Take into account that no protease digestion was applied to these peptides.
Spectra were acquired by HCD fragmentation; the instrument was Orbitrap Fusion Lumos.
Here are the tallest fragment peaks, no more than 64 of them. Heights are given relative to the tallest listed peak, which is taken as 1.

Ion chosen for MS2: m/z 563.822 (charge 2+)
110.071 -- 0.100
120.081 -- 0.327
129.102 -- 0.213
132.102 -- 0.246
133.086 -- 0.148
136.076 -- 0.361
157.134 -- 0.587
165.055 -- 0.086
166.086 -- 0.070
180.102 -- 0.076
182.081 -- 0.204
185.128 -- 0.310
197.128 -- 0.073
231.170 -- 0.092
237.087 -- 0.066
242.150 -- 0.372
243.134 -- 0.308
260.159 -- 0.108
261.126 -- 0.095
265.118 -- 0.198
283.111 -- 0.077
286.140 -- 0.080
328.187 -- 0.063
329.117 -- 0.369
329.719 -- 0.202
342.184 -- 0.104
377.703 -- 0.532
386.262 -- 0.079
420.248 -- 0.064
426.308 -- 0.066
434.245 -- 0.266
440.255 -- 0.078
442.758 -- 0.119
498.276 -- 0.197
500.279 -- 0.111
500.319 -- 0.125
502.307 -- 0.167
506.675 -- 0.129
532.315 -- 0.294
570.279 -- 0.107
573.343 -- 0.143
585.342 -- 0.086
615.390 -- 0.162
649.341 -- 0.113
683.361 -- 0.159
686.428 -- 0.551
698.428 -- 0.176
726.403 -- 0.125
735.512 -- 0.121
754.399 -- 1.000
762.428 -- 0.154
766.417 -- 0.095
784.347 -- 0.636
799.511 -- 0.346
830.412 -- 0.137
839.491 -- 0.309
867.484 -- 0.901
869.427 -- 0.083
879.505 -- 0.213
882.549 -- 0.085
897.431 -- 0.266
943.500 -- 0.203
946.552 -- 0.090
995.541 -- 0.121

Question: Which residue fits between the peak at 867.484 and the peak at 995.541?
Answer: Delta = 128.057; match: glutamine (Q) (residue mass 128.059).

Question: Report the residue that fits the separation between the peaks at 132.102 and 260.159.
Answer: It works out to 128.057, which fits glutamine (Q) (residue mass 128.059).

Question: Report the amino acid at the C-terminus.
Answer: Leucine or isoleucine [L/I].

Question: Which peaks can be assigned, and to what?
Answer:
754.399: b6
867.484: b7
377.703: b6++
242.150: y2-H2O
120.081: imm(F)
839.491: a7
243.134: y2-NH3
434.245: b7++
132.102: y1
498.276: b8++
683.361: b5
726.403: a6
995.541: b8
260.159: y2
570.279: b4
342.184: b5++
110.071: imm(H)

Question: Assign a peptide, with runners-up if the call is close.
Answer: HRFELALQL
Confidence in the match: very strong

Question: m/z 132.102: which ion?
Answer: m/z 132.102 is labelled y1, which refers to the last residue (L), charge 1+.